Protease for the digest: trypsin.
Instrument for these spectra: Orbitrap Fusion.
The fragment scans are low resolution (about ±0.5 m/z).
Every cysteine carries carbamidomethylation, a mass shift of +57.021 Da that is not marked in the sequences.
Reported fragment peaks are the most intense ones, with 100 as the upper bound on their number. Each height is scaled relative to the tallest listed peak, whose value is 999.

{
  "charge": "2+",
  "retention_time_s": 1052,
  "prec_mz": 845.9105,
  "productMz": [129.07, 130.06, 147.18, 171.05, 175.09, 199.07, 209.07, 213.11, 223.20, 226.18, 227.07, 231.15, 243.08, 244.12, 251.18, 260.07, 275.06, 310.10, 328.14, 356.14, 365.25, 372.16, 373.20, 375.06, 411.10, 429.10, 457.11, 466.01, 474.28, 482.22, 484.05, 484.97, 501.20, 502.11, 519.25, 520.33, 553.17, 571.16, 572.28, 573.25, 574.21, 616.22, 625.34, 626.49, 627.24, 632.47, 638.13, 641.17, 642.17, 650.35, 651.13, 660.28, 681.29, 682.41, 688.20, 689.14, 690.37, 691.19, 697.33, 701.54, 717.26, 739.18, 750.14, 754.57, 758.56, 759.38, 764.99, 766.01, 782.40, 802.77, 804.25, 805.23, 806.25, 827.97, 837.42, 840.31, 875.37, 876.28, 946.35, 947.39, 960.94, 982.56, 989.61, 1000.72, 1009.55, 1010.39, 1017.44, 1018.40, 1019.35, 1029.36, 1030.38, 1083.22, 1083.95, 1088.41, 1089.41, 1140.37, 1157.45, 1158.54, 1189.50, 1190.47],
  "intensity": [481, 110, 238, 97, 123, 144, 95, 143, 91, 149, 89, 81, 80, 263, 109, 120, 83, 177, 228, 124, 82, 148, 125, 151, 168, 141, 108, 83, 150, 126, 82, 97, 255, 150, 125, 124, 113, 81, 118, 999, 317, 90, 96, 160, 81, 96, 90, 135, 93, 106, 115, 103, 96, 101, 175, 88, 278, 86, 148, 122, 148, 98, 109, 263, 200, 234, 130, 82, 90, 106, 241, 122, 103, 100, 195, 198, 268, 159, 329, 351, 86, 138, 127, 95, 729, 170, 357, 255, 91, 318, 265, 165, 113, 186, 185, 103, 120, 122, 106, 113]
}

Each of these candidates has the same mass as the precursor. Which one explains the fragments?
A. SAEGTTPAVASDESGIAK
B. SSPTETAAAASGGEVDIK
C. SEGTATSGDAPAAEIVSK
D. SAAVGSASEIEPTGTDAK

Choose B, SSPTETAAAASGGEVDIK.

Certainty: 0.99
Ions assigned: 129.07 y1-H2O+, 147.18 y1+ or a2+, 175.09 b2+, 244.12 a3+, 260.07 y2+, 375.06 y3+, 474.28 y4+, 484.05 b5-H2O+, 660.28 y6+, 717.26 y7+ or a8+, 804.25 y8+, 805.23 y8+ iso1, 875.37 y9+, 876.28 y9+ iso1, 946.35 y10+, 1017.44 y11+, 1018.40 y11+ iso1, 1088.41 y12+ or b13+, 1189.50 y13+